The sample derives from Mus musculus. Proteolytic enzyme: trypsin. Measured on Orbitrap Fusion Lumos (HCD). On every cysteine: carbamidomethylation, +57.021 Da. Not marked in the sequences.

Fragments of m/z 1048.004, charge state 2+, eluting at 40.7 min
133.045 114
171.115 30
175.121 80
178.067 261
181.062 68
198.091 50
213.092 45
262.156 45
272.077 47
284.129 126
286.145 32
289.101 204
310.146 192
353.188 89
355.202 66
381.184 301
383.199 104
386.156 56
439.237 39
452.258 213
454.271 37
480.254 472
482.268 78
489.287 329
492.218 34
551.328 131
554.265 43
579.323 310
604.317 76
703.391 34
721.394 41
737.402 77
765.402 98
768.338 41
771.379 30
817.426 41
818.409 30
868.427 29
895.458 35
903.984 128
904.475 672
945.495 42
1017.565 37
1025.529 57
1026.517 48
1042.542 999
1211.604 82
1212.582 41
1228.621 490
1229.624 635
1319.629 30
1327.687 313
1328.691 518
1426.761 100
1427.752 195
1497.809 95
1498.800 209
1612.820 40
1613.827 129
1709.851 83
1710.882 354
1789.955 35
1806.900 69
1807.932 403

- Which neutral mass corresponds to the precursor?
  2093.993 Da, obtained as 2 × (m/z − 1.00728).

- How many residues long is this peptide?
  The peptide is 18 residues long.

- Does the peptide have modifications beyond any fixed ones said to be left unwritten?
  None to report.

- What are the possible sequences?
  CQPPDAVVWPQNVDQVSR (high)

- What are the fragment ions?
  175.121 y1, 262.156 y2, 489.287 y4, 604.317 y5, 703.391 y6, 817.426 y7, 945.495 y8, 1042.542 y9, 1228.621 y10, 1327.687 y11, 1426.761 y12, 1497.809 y13, 1612.820 y14, 1709.851 y15, 1806.900 y16, 903.984 y16(2+), 289.101 b2, 386.156 b3, 768.338 b7, 1025.529 y9-NH3, 1211.604 y10-NH3, 895.458 y16-NH3(2+), 272.077 b2-NH3, 133.045 a1, 284.129 internal-PDA, 286.145 internal-DAV, 310.146 internal-PPD, 381.184 internal-PPDA, 383.199 internal-PDAV, 439.237 internal-PQNV, 480.254 internal-PPDAV, 482.268 internal-PDAVV, 554.265 internal-PQNVD, 579.323 internal-PPDAVV, 1229.624 y10+i

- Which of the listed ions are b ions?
  b2, b3 and b7.

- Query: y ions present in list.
  y1, y2, y4, y5, y6, y7, y8, y9, y10, y11, y12, y13, y14, y15 and y16.

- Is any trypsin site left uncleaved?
  No site was missed.

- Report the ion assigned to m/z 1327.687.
  m/z 1327.687 is assigned as y11, that is, the last 11 residues (VWPQNVDQVSR), charge 1+.